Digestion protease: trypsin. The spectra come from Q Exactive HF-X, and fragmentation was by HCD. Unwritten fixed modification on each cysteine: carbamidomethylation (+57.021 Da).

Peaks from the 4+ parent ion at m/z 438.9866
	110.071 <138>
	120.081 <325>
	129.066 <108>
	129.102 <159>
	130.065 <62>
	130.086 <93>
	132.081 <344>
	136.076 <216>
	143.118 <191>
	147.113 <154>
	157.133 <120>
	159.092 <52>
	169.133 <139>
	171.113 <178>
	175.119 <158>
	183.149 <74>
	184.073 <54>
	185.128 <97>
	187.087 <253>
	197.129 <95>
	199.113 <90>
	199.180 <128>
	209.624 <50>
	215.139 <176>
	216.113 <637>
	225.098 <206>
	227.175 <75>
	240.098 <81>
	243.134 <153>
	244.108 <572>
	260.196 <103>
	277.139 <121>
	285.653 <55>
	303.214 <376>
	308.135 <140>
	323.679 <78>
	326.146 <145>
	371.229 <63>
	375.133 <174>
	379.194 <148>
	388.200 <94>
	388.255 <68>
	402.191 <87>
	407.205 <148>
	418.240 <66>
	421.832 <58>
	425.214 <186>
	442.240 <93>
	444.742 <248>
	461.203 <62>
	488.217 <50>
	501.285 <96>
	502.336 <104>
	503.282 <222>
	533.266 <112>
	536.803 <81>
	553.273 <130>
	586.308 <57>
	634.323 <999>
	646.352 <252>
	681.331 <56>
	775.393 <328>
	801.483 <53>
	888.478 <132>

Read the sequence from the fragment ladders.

The precursor's neutral mass is 1751.917 Da, given m/z 438.9866 and charge 4+.

We read the y series from the C-terminus, starting from water plus a proton (19.018):
y1 175.119: +156.101 = R
y2 303.214: +128.095 = K
y3 418.240: +115.026 = D
y4 533.266: +115.026 = D
y5 646.352: +113.086 = L/I
y6 775.393: +129.041 = E
y7 888.478: +113.085 = L/I
From the final y ion to the full peptide (MH+): 864.45 = an unresolved gap

b series, read from the N-terminus, starting from a proton (1.007):
b2 225.098: +224.091 = a gap consistent with H + S
b3 326.146: +101.048 = T
b4 425.214: +99.068 = V
b5 553.273: +128.059 = Q
b6 681.331: +128.058 = Q

Joining the ladders at b 681.331 and y 888.478: 184.12 = a gap consistent with A + L/I

These steps get as far as [224.091 Da]TVQQ[184.12 Da]LELDDKR, leaving the gaps open. L = Leu or Ile.

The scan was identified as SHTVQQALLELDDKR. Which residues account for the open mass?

SH accounts for the 224.091 gap (calc. 224.091).
AL accounts for the 184.12 gap (calc. 184.121).
Total: 1751.917 Da calculated, 1751.917 Da from the precursor.

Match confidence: firm
Fragment assignments: 175.119 (y1); 303.214 (y2); 418.240 (y3); 209.624 (y3++); 533.266 (y4); 646.352 (y5); 323.679 (y5++); 775.393 (y6); 388.200 (y6++); 888.478 (y7); 444.742 (y7++); 501.285 (y8++); 536.803 (y9++); 225.098 (b2); 326.146 (b3); 425.214 (b4); 553.273 (b5); 277.139 (b5++); 681.331 (b6); 379.194 (y6-H2O++); 308.135 (b3-H2O); 407.205 (b4-H2O); 110.071 (imm. H)